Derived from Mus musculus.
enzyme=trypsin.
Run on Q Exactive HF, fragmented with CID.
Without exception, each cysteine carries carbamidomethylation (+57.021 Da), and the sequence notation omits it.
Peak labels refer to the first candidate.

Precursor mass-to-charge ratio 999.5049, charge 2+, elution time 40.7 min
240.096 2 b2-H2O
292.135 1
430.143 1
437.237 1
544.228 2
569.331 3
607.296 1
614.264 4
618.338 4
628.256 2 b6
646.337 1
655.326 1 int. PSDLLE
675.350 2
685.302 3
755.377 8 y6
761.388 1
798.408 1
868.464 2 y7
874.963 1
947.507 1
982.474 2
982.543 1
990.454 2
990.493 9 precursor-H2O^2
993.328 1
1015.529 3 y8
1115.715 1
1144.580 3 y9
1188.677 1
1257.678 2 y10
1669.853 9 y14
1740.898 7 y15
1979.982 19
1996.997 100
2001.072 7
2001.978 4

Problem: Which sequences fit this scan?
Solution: EQAPSDLLEFLHSQIDR - near certain

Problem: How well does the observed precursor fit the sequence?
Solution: The calculated m/z comes out at 999.5000, for an error of +4.9 ppm.

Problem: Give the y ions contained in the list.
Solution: y6, y7, y8, y9, y10, y14 and y15.

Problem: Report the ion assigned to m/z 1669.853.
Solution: Peak m/z 1669.853 -> y14: the last 14 residues (PSDLLEFLHSQIDR), charge 1+.